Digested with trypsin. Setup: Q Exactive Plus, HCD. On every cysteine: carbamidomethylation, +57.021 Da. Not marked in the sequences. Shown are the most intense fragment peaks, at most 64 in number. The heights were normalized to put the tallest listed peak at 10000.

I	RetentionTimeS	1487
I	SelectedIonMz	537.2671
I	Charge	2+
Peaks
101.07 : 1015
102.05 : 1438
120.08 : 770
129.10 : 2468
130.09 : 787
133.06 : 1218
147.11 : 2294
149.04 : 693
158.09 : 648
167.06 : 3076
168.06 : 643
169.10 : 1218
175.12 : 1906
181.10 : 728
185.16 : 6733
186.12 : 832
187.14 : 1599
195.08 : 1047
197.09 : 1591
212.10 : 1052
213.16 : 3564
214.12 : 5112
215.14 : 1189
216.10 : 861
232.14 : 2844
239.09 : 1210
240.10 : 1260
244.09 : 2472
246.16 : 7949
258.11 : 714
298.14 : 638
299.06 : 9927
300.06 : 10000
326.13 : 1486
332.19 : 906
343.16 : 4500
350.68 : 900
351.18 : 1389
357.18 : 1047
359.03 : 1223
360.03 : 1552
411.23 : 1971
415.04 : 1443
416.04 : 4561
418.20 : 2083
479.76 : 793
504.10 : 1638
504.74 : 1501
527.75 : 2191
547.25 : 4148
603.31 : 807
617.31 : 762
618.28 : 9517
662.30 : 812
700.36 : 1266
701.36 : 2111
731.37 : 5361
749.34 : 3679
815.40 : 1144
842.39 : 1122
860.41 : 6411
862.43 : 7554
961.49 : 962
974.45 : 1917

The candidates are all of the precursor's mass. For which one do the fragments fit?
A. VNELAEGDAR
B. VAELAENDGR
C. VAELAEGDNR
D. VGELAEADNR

Candidate A: VNELAEGDAR. Matches among the b and y ions: 10 for A, 4 for B, 2 for C and 2 for D.

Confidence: high
Peak assignments:
175.12: y1
246.16: y2
418.20: y4
547.25: y5
618.28: y6
731.37: y7
860.41: y8
974.45: y9
214.12: b2
343.16: b3
158.09: y1-NH3
842.39: y8-H2O
197.09: b2-NH3
326.13: b3-NH3
186.12: a2
240.10: int. AEG-H2O
244.09: int. GDA
258.11: int. AEG
357.18: int. NEL
102.05: imm E